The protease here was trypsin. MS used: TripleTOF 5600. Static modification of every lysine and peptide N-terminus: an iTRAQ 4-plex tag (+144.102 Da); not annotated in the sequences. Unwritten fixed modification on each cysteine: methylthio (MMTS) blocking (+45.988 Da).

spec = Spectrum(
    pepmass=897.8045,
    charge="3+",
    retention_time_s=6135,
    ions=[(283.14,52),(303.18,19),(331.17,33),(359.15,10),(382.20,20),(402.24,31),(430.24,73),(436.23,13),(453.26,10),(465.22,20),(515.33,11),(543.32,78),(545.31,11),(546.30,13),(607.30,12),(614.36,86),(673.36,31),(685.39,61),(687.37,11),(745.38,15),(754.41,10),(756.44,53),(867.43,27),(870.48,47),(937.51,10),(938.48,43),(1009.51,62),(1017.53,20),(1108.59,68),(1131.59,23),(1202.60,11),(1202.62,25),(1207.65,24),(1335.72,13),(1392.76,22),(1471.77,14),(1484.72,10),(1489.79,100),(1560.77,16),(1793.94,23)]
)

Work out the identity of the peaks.
545.31 (y5) | 673.36 (y6 +Q) | 867.43 (y8 +GH) | 938.48 (y9 +A) | 1009.51 (y10 +A) | 1108.59 (y11 +V) | 1207.65 (y12 +V) | 1335.72 (y13 +Q) | 1392.76 (y14 +G) | 1489.79 (y15 +P) | 745.38 (y15^2+) | 331.17 (b2 +GE) | 430.24 (b3 +V) | 543.32 (b4 +L) | 614.36 (b5 +A) | 685.39 (b6 +A) | 756.44 (b7 +A) | 870.48 (b8 +N) | 1017.53 (b9 +F) | 1131.59 (b10 +N) | 1202.62 (b11 +A) | 1471.77 (y15-18) | 303.18 (a2) | 402.24 (a3) | 515.33 (a4)

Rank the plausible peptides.
- GEVLAAANFNAPGQVVAAGHQAAVER, 0.99